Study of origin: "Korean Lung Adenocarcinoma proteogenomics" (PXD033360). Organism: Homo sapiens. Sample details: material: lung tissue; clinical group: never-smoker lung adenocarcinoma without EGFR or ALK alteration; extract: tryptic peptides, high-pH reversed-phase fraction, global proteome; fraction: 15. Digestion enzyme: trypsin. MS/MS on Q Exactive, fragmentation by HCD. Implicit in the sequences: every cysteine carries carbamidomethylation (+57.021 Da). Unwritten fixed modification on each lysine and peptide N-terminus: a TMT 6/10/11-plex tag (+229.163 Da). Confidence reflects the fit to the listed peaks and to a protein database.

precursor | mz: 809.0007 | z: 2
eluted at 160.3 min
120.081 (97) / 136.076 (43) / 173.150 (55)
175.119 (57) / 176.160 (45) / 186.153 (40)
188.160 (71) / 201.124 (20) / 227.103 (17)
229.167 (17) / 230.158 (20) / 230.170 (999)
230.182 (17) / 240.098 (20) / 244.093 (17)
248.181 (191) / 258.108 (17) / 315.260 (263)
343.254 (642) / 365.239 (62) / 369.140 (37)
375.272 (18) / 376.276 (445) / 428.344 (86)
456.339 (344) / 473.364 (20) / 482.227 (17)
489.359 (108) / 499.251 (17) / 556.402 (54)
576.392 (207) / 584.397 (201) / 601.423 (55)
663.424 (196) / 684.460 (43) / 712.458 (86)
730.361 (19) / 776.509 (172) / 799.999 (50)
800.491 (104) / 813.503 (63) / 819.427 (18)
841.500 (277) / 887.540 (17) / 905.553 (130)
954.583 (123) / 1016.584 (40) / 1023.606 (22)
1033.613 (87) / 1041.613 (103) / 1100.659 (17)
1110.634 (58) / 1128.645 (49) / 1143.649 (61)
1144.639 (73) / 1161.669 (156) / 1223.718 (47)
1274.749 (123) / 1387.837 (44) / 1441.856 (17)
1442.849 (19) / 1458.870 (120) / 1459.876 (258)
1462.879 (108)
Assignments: 201.124 (LS internal); 230.170 (tag ion); 240.098 (QE-H2O internal); 258.108 (QE internal); 315.260 (a1+); 343.254 (b1+); 376.276 (y1+); 428.344 (a2+); 456.339 (b2+); 489.359 (y2+); 499.251 (IQQE internal); 556.402 (a3+); 576.392 (y3+); 584.397 (b3+); 663.424 (y4+); 684.460 (a4+); 712.458 (b4+); 776.509 (y5+); 799.999 (precursor-H2O++); 800.491 (precursor-NH3++); 813.503 (a5+); 841.500 (b5+); 887.540 (y6-H2O+); 905.553 (y6+); 954.583 (b6+); 1016.584 (y7-NH3+); 1023.606 (b7-H2O+); 1033.613 (y7+); 1041.613 (b7+); 1100.659 (a8+); 1110.634 (b8-H2O+); 1128.645 (b8+); 1143.649 (y8-H2O+); 1144.639 (y8-NH3+); 1161.669 (y8+); 1223.718 (b9-H2O+); 1274.749 (y9+)
Proposed peptide: LIQQELSSLK
Probability: 99%
Theoretical neutral mass: 1615.9915 Da; Intensity explained: 79%; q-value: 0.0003; From protein: AP-4 complex subunit epsilon-1 (AP4E1, Q9UPM8); Position in protein: 55-64; Taxon: Homo sapiens; Precursor neutral mass: 1615.987 Da